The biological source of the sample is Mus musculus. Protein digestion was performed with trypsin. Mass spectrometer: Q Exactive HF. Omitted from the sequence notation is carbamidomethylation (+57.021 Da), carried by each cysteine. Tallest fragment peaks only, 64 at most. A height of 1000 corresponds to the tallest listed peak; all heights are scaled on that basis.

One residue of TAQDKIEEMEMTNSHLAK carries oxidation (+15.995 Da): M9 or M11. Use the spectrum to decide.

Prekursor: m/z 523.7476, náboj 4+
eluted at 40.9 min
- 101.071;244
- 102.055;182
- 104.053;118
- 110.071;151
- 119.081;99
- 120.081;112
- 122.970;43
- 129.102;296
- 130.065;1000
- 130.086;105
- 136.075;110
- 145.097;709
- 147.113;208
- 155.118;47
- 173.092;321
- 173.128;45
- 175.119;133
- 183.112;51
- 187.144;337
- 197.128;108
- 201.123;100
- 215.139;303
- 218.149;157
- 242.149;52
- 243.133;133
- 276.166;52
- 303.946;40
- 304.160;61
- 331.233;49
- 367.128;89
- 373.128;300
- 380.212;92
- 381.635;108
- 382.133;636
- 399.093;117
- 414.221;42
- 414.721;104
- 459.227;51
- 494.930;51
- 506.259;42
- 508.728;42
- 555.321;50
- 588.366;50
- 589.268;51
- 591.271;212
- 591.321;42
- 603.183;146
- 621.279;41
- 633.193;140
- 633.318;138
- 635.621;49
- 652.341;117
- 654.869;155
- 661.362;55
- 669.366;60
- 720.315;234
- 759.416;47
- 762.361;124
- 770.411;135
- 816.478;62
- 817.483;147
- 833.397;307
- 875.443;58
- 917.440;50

What is seen for y8^2 at 459.227 and y8 at 917.440 fits M11 and does not fit M9. The modified site is M11, giving TAQDKIEEMEM(+15.99)TNSHLAK.

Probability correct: 95%
Peaks accounted for: 147.11 is y1, 218.15 is y2, 331.23 is y3, 555.32 is y5, 669.37 is y6, 770.41 is y7, 917.44 is y8, 459.23 is y8^2, 589.27 is y10^2, 173.09 is b2, 129.10 is y1-H2O, 130.09 is y1-NH3, 201.12 is y2-NH3, 652.34 is y6-NH3, 145.10 is a2, 101.07 is immonium Q, 102.06 is immonium E, 104.05 is immonium M, 110.07 is immonium H